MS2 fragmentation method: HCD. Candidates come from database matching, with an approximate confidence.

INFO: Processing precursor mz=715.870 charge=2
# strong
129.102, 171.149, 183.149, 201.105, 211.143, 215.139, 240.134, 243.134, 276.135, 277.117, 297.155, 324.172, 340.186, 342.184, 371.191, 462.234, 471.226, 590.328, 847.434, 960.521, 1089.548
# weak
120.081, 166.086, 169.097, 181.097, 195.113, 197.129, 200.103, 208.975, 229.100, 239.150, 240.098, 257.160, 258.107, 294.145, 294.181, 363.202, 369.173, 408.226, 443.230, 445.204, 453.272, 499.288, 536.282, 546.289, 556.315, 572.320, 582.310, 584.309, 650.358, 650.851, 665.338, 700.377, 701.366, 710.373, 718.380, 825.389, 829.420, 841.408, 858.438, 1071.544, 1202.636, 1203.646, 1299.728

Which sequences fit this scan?
MPIEIEQKPAQF, secure

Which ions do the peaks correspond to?
342.184 (b3), 340.186 (int(PIE)), 183.149 (int(PI-28)), 471.226 (b4), 462.234 (y4), 276.135 (y2-18), 211.143 (int(PI)), 243.134 (int(IE)), 960.521 (y8), 1089.548 (y9), 847.434 (y7), 590.328 (y5), 297.155 (int(PAQ)), 201.105 (a2), 277.117 (y2-17), 324.172 (b3-18), 371.191 (int(IEQ)), 215.139 (int(IE-28)), 294.145 (y2), 701.366 (y6-17), 453.272 (int(PIEI)), 1071.544 (y9-18), 556.315 (a5), 120.081 (Imm-F), 718.380 (y6), 829.420 (y7-18), 229.100 (b2), 169.097 (int(PA)), 584.309 (b5), 258.107 (int(EQ)), 1203.646 (y10 isotope), 257.160 (int(QK)), 1202.636 (y10), 841.408 (b7), 240.098 (int(EQ-18)), 445.204 (y4-17), 536.282 (y9-18^2+), 200.103 (int(AQ)), 443.230 (a4), 582.310 (int(PIEIE)), 166.086 (y1), 710.373 (int(PIEIEQ)), 650.358 (y11^2+), 499.288 (int(IEQK))

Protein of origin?
RNA polymerase II-associated protein 3 (RPAP3, Q9H6T3), residues 526 to 537.

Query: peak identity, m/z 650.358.
At m/z 650.358 the ion is y11^2+, which denotes the last 11 residues (PIEIEQKPAQF), charge 2+.

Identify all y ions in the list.
y1, y2, y4, y5, y6, y7, y8, y9, y10 and y11.

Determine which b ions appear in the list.
b2, b3, b4, b5 and b7.